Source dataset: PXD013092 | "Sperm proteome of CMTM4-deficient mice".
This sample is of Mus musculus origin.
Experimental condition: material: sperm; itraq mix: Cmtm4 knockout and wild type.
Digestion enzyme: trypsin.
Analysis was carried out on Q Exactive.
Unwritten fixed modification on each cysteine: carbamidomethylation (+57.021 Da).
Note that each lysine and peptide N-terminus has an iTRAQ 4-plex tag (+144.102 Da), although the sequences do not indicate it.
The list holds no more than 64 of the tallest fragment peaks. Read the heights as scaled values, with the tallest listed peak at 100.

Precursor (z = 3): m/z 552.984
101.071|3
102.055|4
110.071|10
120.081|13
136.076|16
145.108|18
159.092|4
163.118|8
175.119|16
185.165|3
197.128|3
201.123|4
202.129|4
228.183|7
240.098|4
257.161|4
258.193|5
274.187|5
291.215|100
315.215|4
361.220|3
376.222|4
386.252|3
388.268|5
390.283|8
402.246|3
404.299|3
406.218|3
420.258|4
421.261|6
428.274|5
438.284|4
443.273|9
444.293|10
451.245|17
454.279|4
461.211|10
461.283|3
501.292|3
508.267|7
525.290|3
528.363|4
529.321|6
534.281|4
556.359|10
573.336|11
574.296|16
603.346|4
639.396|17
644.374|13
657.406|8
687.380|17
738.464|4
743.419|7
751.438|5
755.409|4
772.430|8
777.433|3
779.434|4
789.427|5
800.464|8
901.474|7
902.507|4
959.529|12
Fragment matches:
y1: 175.12
y2: 274.19
y4: 444.29
y5: 573.34
y6: 644.37
y7: 772.43
y8: 901.47
y8 2+: 451.25
b1: 258.19
b2: 386.25
b3: 443.27
b4: 556.36
b5: 657.41
y2-NH3: 257.16
y7-NH3: 755.41
b5-H2O: 639.40
b6-H2O: 738.46
a4: 528.36
imm. Q: 101.07
imm. E: 102.06
intact tag: 145.11
Sequences that fit: {"IQGLTVEQAEAVVR": "firm"}
Modified residues: only the fixed ones | Matched intensity: 34% | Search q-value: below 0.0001 | Protein match: Cytoplasmic dynein 1 heavy chain 1 (Dync1h1, Q9JHU4) | Species: Mus musculus | Neutral mass: 1655.930 Da